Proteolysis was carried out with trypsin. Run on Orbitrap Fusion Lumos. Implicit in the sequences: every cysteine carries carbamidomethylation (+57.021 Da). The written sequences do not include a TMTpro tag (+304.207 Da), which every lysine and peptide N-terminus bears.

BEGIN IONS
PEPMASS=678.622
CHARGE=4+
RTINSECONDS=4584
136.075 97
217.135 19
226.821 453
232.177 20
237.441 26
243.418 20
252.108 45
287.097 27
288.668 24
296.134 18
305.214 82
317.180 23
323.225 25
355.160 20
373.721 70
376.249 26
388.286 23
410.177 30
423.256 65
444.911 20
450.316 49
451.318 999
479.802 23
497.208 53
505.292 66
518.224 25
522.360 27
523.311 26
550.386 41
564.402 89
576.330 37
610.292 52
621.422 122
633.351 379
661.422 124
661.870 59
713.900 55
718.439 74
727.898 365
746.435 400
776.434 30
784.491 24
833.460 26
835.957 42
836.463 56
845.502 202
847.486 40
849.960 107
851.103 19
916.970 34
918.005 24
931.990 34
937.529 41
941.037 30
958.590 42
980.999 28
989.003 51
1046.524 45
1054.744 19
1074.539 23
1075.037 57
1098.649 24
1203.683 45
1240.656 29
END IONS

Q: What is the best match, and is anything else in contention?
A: AEAGIVISASHNPFYDNGIK - 99%

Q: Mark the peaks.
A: 136.075 Y immonium | 252.108 internal-HN | 287.097 internal-DNG | 296.134 internal-ASH | 305.214 whole tag | 376.249 b1 | 410.177 internal-ASHN | 451.318 y1 | 505.292 b2 | 564.402 y2 | 576.330 b3 | 621.422 y3 | 633.351 b4 | 661.870 b11-H2O²⁺ | 718.439 y4-NH3 | 727.898 b12²⁺ | 746.435 b5 | 833.460 y5-NH3 | 845.502 b6 | 849.960 b14²⁺ | 958.590 b7 | 989.003 b16²⁺ | 1074.539 b18²⁺ | 1075.037 b18²⁺ isotope | 1098.649 b9-H2O | 1203.683 b10 | 1240.656 y8-NH3

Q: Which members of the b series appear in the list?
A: b1, b2, b3, b4, b5, b6, b7, b10, b12, b14, b16 and b18.

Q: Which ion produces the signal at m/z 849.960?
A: m/z 849.960: b14²⁺, the first 14 residues (AEAGIVISASHNPF), charge 2+.

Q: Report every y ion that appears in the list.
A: y1, y2 and y3.